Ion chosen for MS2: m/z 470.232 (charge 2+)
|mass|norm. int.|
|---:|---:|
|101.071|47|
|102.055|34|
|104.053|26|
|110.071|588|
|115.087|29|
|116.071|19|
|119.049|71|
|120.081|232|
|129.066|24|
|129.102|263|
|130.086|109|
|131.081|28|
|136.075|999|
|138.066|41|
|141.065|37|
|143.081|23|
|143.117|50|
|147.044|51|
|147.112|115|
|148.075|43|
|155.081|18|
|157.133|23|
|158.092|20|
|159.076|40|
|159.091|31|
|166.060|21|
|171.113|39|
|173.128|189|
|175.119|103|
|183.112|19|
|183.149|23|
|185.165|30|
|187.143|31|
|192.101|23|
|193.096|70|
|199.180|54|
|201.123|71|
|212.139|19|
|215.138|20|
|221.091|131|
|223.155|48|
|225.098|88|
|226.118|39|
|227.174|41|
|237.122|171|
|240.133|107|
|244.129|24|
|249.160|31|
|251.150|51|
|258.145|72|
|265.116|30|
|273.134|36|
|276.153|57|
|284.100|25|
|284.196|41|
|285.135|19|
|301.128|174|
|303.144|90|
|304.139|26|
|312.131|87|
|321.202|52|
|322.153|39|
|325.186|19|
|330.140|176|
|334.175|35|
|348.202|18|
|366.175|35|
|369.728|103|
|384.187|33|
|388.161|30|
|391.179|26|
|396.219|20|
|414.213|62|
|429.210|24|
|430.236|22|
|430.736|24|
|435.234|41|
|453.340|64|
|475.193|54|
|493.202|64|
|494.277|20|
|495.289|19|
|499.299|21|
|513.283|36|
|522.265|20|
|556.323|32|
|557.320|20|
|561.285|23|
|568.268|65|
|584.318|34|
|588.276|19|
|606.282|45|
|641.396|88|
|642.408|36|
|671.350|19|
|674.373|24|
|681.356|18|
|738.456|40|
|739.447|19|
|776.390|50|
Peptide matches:
* YGLIYHSS (70%)
Fragment assignments: {"330.140": "y3+", "493.202": "y4+", "606.282": "y5+", "776.390": "y7+", "221.091": "b2+", "334.175": "b3+", "312.131": "y3-H2O+", "475.193": "y4-H2O+", "588.276": "y5-H2O+", "193.096": "a2+", "284.196": "int(GLI)", "388.161": "int(YHS)", "414.213": "int(IYH)", "110.071": "imm(H)", "136.075": "imm(Y)"}

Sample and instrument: The sample comes from Drosophila melanogaster. Digestion enzyme: trypsin. The instrument in this experiment was Q Exactive; ions were fragmented by HCD.